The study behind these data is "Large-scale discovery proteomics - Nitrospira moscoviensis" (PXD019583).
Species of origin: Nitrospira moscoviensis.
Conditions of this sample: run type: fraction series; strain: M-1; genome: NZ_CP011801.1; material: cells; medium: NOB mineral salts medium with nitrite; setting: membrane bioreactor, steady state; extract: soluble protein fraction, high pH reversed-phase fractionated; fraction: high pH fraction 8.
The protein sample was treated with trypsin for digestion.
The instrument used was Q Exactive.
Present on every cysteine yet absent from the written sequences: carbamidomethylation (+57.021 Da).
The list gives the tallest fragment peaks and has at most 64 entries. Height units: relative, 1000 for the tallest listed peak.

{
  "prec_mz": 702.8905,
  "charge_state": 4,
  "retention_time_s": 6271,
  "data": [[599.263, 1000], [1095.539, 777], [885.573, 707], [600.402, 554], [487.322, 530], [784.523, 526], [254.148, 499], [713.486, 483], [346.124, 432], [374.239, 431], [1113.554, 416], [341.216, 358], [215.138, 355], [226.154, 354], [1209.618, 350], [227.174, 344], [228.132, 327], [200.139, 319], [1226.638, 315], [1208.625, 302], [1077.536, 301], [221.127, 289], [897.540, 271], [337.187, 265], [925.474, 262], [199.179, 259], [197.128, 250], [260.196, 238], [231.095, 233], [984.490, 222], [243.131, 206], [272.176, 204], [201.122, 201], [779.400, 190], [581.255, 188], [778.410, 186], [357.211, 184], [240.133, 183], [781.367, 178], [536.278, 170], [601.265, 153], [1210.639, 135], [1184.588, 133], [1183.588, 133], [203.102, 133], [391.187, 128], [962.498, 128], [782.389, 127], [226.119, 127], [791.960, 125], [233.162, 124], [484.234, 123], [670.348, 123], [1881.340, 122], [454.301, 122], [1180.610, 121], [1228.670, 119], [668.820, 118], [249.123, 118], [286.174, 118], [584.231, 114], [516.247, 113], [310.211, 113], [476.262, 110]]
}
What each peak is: 260.196 (y2 +IK) | 374.239 (y3 +N) | 487.322 (y4 +L) | 600.402 (y5 +I) | 713.486 (y6 +I) | 784.523 (y7 +A) | 885.573 (y8 +T) | 791.960 (y15^2+) | 243.131 (b2 +IE) | 778.410 (b7) | 925.474 (b8 +F) | 1113.554 (b10 +ST) | 1226.638 (b11 +I) | 962.498 (b18^2+) | 357.211 (y3-NH3) | 1095.539 (b10-H2O) | 1208.625 (b11-H2O) | 215.138 (a2) | 254.148 (PGV internal) | 286.174 (TAI internal) | 341.216 (ILN internal) | 346.124 (TED internal) | 454.301 (IILN internal) | 599.263 (PGVTED internal) | 1209.618 (b11-H2O 13C)
Proposed peptides:
* IEGVLHEFSTIPGVTEDVTAIILNIK (90%)
Elemental formula: C128H210N30O40
Precursor error: +0.3 ppm
Intensity explained: 57%
Backbone bonds with an ion: 12 of 25
Protein match: DNA-directed RNA polymerase subunit alpha (rpoA, A0A0K2G9L2)
Position in protein: 63-88
Measured neutral mass: 2807.533 Da